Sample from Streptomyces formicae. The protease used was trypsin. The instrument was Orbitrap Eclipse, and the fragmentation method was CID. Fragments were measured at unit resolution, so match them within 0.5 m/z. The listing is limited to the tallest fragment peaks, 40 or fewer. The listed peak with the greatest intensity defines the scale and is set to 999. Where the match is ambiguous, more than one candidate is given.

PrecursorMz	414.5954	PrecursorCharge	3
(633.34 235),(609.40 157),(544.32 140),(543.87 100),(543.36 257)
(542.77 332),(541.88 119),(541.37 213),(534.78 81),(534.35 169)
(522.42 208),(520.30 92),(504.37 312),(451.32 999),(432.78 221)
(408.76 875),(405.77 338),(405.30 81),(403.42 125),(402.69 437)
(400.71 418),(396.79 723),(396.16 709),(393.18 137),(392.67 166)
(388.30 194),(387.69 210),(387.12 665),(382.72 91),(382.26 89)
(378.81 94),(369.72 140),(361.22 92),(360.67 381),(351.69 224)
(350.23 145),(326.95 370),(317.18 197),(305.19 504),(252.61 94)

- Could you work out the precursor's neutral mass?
  Multiplying (m/z − 1.00728) by 3 gives a neutral mass of 1240.764 Da.

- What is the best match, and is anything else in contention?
  [TMTpro]-LGSASAK[TMTpro] (strong)

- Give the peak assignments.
  b(4)++	317.18
b(5)++	360.67
b(6)++	396.16
precursor-H2O+++	408.76
y(1)	451.32
y(2)-H2O	504.37
y(2)	522.42
a(3)	534.35
y(3)	609.40
b(4)	633.34

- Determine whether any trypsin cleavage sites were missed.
  There are none.

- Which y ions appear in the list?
  y1, y2 and y3.